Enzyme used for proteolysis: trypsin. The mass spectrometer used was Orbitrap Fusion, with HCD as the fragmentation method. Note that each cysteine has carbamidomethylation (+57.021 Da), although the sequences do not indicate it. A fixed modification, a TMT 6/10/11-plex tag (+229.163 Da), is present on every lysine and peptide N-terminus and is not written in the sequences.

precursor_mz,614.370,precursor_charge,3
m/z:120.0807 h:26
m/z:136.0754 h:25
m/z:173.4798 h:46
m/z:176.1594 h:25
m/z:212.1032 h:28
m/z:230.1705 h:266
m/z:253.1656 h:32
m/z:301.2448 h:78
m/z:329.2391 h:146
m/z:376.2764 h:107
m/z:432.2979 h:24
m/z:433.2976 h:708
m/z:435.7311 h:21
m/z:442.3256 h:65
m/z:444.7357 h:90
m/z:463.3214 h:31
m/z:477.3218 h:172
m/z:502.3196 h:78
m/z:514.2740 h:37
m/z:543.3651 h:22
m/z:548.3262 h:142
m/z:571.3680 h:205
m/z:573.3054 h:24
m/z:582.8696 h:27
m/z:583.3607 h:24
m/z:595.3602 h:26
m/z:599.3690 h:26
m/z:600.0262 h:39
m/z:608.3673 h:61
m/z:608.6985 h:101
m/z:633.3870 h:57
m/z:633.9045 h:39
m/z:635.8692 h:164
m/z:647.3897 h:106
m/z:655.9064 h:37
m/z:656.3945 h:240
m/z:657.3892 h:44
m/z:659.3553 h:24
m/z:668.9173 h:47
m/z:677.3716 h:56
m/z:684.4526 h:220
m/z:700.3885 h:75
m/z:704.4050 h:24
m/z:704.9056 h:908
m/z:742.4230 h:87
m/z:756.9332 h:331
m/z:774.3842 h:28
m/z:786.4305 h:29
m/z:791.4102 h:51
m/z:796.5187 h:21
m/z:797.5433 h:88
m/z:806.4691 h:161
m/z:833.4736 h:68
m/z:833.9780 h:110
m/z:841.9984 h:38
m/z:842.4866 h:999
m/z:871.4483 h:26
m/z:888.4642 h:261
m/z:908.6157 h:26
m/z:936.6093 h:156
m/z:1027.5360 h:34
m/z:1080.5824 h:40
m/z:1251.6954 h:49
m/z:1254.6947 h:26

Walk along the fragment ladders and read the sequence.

Precursor at m/z 614.370 and 3+, hence neutral mass 1840.088 Da.

y series, reading in from the C-terminus, initial value water plus a proton (19.018):
y1 376.2764: +357.2586 = K(+229.16)
y2 433.2976: +57.0212 = G
y3 548.3262: +115.0286 = maybe D
y4 677.3716: +129.0454 = E
y5 791.4102: +114.0386 = N
y6 888.4642: +97.0540 = P
End of the y ladder to MH+: 952.63 = residues not identified by this step

b ladder, read from the N-terminal end, beginning with a proton (1.007):
b1 329.2391: +328.2318 = V with the terminal +229.16
b2 442.3256: +113.0865 = L/I
b3 571.3680: +129.0424 = E
b4 684.4526: +113.0846 = L/I

Between the cleavages of b 684.4526 and y 888.4642, by the precursor mass: 269.19 = a gap that may be L/I + R (this step gives no order)

What the steps support is VLEL<gap 269.19>PNE<gap 115.0286>GK; they leave the rest open. Read L as L or I.

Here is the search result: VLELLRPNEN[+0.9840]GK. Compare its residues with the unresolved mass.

LR accounts for the 269.19 gap (calc. 269.185).
N[+0.9840] accounts for the 115.0286 gap (calc. 115.027).
Total: 1840.082 Da calculated, 1840.088 Da from the precursor.

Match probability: 99%
Identified fragments: internal PN (212.10), tag ion (230.17), a1 (301.24), b1 (329.24), y1 (376.28), y2 (433.30), y6-18^2+ (435.73), b2 (442.33), y6^2+ (444.74), b6^2+ (477.32), y7-17^2+ (514.27), y3 (548.33), b3 (571.37), b8^2+ (582.87), precursor-18^3+ (608.37), precursor-17^3+ (608.70), y9^2+ (635.87), b9^2+ (647.39), y4-18 (659.36), y4 (677.37), b4 (684.45), y10^2+ (700.39), b10^2+ (704.91), y11^2+ (756.93), y5-17 (774.38), y5 (791.41), y6 (888.46), b6-17 (936.61), y7-17 (1027.54)